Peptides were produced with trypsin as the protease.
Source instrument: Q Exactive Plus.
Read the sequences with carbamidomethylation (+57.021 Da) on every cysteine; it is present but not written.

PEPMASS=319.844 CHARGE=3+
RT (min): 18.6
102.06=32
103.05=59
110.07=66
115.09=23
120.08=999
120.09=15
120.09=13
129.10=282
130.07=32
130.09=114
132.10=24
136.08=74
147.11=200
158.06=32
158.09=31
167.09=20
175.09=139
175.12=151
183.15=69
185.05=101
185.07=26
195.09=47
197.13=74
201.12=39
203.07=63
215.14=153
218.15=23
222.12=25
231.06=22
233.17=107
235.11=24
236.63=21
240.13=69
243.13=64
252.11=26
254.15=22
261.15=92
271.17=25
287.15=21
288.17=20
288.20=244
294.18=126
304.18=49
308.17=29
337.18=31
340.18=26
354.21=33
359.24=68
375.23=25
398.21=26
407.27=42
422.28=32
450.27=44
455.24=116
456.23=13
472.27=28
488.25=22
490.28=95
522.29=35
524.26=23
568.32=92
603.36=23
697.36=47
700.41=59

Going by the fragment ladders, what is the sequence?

With m/z 319.844 and charge 3+, the precursor has a neutral mass of 956.510 Da.

From a start of water plus a proton (19.018), the y ions read from the C-terminal end:
y1 147.11: +128.09 = K
y3 398.21: +251.10 = maybe H + N; order not shown
y4 455.24: +57.03 = G
y5 568.32: +113.08 = L/I
Final y -> MH+: 389.20 = an unresolved gap

b series read N-terminus first; origin at a proton (1.007):
b2 261.15: +260.14 = maybe F + L/I; order not shown
b(n) 697.36: +436.21 = an unresolved gap
Interval from the last b ion to the full peptide (MH+ less H2O): 242.15 = maybe K + N; order not shown

Across the two ladders, b 261.15 to the complement of y 568.32: 129.05 = E
Across the two ladders, b 697.36 to the complement of y 398.21: 137.05 = H
Across the two ladders, b 697.36 to the complement of y 147.11: 114.05 = N

Together the steps give <260.14>ELGHNK, with each open stretch written as its mass. Each L may be isoleucine.

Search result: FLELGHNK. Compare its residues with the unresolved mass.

The gap of 260.14 is FL, calculated 260.152.
Total: 956.508 Da calculated, 956.510 Da from the precursor.

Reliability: very high
Explained peaks: immonium E at 102.06, immonium H at 110.07, immonium F at 120.08, y1-H2O+ at 129.10, y1-NH3+ at 130.09, y1+ at 147.11, a2+ at 233.17, b2+ at 261.15, int(LGH) at 308.17, b6-H2O++ at 340.18, y3+ at 398.21, y4+ at 455.24, y5+ at 568.32, b6+ at 697.36